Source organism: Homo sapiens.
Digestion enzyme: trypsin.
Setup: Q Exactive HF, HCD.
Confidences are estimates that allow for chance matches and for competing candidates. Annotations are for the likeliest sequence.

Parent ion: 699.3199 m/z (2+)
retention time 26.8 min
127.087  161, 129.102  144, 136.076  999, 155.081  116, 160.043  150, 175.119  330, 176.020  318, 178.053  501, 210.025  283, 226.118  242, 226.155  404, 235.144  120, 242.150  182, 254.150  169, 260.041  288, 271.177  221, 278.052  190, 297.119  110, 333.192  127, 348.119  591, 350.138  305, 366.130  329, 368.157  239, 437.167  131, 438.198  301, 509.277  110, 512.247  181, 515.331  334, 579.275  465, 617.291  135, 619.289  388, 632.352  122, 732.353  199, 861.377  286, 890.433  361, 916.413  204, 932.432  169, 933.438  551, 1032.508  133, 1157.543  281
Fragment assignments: 350.138 [y(3)], 437.167 [y(4)], 861.377 [y(8)], 438.198 [b(5)], 617.291 [b(7)-NH3], 155.081 [a(2)]
Rank 1: [Gln->pyro-Glu]-QATPGVPAQQSPSM[Oxidation]
Match probability: 0.90
PTMs: cyclisation to pyroglutamate on the N-terminus and oxidation on M14; Monoisotopic mass: 1396.6293 Da; Precursor mass error: -2.9 ppm; Explained intensity: 12%; Neutral mass: 1396.625 Da